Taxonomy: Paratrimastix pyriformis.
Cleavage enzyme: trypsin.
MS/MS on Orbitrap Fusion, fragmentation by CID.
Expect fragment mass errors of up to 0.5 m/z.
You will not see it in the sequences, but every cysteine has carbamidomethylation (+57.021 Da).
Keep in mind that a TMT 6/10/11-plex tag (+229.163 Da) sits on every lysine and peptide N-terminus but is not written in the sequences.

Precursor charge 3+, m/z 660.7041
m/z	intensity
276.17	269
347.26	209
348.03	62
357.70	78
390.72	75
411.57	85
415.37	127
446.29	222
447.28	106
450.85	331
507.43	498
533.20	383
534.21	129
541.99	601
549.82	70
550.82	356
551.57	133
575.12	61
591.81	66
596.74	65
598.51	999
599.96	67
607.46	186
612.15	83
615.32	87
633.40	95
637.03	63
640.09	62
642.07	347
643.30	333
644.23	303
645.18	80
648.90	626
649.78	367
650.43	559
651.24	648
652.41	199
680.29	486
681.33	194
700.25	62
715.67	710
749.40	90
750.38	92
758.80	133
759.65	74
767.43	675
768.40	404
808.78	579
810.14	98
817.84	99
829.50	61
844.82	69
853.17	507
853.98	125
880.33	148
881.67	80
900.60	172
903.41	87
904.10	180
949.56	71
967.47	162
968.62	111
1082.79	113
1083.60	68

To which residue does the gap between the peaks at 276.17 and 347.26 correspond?
The gap comes to 71.09. The residue that fits is alanine (A), residue mass 71.04.

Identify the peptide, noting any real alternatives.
{"ALSNVDALSLSFSVATR": "99%"}

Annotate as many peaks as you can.
y2 276.17, y3 347.26, y4 446.29, y5 533.20, y6 680.29, y7 767.43, y9 967.47, b4 615.32, b5++ 357.70, b6 829.50, b6++ 415.37, b7 900.60, b8++ 507.43, b9++ 550.82, b10++ 607.46, b11++ 651.24, b14++ 817.84, b15++ 853.17, b16++ 903.41, y7-H2O 749.40, y7-NH3 750.38, y9-H2O 949.56, b9-H2O++ 541.99, b10-H2O++ 598.51, b11-H2O++ 642.07, b12-H2O++ 715.67, y5 isotope 534.21, y6 isotope 681.33, y7 isotope 768.40, y9 isotope 968.62

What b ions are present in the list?
b4, b5, b6, b7, b8, b9, b10, b11, b14, b15 and b16.